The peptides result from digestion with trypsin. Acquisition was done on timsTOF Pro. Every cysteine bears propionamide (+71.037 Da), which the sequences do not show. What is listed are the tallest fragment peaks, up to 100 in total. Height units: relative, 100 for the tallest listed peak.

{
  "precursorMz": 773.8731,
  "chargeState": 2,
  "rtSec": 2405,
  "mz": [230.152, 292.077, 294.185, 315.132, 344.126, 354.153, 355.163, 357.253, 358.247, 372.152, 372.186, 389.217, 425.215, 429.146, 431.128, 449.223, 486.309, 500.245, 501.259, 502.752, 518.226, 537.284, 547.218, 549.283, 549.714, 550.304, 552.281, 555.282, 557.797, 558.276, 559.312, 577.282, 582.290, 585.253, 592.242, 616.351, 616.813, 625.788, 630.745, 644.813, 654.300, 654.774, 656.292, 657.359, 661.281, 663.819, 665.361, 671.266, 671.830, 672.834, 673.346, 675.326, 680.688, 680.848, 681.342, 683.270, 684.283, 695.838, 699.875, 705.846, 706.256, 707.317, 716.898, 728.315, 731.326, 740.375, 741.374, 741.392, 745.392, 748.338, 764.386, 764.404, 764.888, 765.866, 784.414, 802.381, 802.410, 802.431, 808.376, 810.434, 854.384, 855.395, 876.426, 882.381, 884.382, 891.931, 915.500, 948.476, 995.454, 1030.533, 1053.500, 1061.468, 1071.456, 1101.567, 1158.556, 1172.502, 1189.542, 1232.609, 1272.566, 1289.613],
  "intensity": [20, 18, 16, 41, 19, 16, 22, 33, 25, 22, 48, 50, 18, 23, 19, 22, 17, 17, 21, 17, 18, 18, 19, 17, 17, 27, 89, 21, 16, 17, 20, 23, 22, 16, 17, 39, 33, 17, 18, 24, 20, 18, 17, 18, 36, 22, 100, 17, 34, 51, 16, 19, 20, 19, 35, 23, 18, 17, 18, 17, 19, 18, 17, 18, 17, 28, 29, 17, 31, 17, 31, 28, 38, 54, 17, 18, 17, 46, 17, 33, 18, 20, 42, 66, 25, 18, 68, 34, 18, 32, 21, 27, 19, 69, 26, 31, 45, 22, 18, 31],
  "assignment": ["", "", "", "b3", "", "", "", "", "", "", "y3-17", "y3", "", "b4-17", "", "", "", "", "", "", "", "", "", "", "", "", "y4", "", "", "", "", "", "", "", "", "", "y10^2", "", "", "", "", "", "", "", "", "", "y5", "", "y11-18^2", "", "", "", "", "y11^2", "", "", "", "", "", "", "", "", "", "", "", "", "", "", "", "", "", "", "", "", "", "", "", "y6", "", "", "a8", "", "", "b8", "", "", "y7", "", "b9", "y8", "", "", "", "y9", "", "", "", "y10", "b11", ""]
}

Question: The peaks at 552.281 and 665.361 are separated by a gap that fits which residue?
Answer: The gap comes to 113.080. The residue that fits is leucine or isoleucine (L/I), residue mass 113.084.

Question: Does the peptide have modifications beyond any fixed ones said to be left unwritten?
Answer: None to report.

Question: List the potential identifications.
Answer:
1. GEQMADLHLYNQK [firm, 99%]

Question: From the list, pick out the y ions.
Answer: y3, y4, y5, y6, y7, y8, y9, y10 and y11.

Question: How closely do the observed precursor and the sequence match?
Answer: Theoretical m/z 773.8696; mass error +4.6 ppm.